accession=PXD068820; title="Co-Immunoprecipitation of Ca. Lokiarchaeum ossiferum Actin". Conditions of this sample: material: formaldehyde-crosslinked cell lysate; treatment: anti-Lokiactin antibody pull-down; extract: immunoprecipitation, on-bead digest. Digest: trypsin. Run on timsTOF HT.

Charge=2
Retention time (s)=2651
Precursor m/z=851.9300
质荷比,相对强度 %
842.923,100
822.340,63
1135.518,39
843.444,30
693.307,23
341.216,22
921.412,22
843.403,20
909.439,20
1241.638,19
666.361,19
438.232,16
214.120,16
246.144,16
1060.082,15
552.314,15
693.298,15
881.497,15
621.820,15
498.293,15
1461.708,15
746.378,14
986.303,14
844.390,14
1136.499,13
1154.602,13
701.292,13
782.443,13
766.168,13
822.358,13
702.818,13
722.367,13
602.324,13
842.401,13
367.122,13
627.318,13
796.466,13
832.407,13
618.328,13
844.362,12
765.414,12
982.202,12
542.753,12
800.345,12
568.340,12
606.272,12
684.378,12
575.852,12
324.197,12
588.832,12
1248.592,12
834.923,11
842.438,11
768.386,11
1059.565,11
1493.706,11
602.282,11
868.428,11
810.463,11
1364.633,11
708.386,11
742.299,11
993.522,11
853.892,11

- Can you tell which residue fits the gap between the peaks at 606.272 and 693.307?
  A difference of 87.035 is observed; it matches serine (S), residue mass 87.032.

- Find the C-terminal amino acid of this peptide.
  Residue: lysine (K).

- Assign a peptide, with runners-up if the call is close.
    QLVNLDVVESESQDK, secure

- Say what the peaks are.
  b3-NH3 at 324.197, b3 at 341.216, b4-NH3 at 438.232, b5 at 568.340, y5 at 606.272, y6 at 693.307, b7-NH3 at 765.414, b7 at 782.443, y7 at 822.340, parent-H2O++ at 842.923, parent-NH3++ at 843.403, b8 at 881.497, y8 at 921.412, b9-NH3 at 993.522, y10 at 1135.518, y11 at 1248.592, y13 at 1461.708

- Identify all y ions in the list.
  y5, y6, y7, y8, y10, y11 and y13.

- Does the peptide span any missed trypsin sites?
  The peptide contains none.

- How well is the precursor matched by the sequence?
  The calculated m/z equals 851.9283; accordingly, the error equals +2.0 ppm.

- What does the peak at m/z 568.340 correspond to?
  m/z 568.340 represents b5, namely the first 5 residues (QLVNL), charge 1+.